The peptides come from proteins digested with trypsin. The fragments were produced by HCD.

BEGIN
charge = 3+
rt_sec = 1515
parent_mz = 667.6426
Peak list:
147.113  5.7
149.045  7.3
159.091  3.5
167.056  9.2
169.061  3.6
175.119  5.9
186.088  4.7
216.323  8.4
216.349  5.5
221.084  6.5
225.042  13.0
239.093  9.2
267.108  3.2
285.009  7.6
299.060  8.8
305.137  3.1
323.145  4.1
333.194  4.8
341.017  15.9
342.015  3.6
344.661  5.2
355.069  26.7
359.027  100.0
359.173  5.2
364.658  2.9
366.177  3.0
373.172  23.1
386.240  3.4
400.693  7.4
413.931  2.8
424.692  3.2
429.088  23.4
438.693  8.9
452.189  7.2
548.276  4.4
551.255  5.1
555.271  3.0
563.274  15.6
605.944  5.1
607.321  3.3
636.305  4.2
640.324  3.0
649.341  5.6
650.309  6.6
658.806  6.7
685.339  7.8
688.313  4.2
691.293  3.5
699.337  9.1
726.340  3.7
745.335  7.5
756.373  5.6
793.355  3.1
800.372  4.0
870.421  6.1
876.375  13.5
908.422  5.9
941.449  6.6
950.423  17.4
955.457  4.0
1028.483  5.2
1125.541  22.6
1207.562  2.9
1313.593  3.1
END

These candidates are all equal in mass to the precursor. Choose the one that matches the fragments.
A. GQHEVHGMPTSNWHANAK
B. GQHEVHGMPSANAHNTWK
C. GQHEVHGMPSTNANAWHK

Best fit: B

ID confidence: 99%
Peak identities:
y1	147.113
immonium W	159.091
b2-NH3	169.061
b2	186.088
b3-H2O	305.137
b3	323.145
y2	333.194
b6++	344.661
b7-NH3++	364.658
HEV internal	366.177
b7++	373.172
b8++	438.693
b4	452.189
y4	548.276
b5	551.255
y10++	563.274
y16+++	605.944
y5	685.339
b6	688.313
b7	745.335
y6	756.373
y7	870.421
b8	876.375
y16++	908.422
y8	941.449
y9	1028.483
y10	1125.541
y12	1313.593